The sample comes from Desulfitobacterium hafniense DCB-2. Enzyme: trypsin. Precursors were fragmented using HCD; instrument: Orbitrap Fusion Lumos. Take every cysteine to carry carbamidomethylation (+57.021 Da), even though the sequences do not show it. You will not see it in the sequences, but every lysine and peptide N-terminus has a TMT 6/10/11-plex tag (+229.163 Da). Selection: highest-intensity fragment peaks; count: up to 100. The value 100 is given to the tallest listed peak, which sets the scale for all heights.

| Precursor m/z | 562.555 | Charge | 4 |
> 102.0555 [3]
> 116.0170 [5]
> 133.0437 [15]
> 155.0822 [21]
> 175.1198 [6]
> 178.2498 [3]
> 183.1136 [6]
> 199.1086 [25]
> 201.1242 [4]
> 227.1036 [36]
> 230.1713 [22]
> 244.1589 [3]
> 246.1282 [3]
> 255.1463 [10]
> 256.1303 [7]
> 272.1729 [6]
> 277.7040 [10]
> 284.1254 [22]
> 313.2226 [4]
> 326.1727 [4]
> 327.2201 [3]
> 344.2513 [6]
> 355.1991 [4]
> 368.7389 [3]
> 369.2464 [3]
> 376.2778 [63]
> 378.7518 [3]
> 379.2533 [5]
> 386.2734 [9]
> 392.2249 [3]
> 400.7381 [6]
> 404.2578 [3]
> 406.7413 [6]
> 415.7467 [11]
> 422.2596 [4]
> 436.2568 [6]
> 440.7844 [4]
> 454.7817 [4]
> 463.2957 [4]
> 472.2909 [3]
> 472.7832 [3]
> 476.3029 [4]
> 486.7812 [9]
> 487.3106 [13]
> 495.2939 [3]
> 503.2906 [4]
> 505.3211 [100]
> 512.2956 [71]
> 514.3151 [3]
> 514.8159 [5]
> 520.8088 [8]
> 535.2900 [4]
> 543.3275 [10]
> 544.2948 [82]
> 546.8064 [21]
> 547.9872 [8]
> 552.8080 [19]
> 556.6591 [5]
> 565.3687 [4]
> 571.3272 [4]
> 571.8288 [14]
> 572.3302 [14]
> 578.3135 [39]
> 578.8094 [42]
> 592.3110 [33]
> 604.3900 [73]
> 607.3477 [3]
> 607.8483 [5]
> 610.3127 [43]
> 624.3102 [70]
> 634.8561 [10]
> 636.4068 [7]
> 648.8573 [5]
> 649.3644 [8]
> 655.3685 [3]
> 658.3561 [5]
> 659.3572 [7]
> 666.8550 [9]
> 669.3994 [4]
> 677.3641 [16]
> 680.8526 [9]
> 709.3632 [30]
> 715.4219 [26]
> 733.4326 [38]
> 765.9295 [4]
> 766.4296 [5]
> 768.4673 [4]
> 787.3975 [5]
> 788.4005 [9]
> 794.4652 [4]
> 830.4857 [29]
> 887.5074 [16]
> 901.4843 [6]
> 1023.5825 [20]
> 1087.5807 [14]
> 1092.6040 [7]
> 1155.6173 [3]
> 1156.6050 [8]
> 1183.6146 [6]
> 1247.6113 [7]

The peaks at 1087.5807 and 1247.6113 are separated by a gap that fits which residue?
Observed difference: 160.0306. Matching residue: cysteine (C) with carbamidomethylation. Residue mass: 160.0306.

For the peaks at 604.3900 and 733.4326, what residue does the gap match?
Peak-to-peak difference 129.0426; matches glutamate (E), residue mass 129.0426.

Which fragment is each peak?
376.2778 (y1 +K); 505.3211 (y2 +E); 604.3900 (y3 +V); 733.4326 (y4 +E); 830.4857 (y5 +P); 415.7467 (y5²⁺); 887.5074 (y6 +G); 386.2734 (b1 +R); 327.2201 (b4²⁺ +PVA); 400.7381 (b5²⁺ +M[Oxidation]); 436.2568 (b6²⁺ +A); 486.7812 (b7²⁺ +T); 1087.5807 (b8 +D); 544.2948 (b8²⁺); 1247.6113 (b9 +C); 624.3102 (b9²⁺); 680.8526 (b10²⁺ +I); 709.3632 (b11²⁺ +G); 487.3106 (y2-H2O); 244.1589 (y2-H2O²⁺); 715.4219 (y4-H2O); 406.7413 (y5-H2O²⁺); 565.3687 (b3-NH3); 636.4068 (b4-NH3); 392.2249 (b5-NH3²⁺); 1023.5825 (b8-CH4SO); 535.2900 (b8-H2O²⁺); 1183.6146 (b9-CH4SO); 155.0822 (int(GP)); 199.1086 (int(PE-CO)); 227.1036 (int(PE)); 284.1254 (int(GPE)); 326.1727 (int(PEV)); 102.0555 (E immonium); 133.0437 (C(cam) immonium); 230.1713 (cleaved tag)

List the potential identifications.
RPVAM[Oxidation]ATDCIGPEVEK - 99%
Probably co-isolated: RPTTVLEDATVPR [z=3] - 175.1198 (y1); 272.1729 (y2); 472.2909 (y4); 543.3275 (y5); 658.3561 (y6); 787.3975 (y7)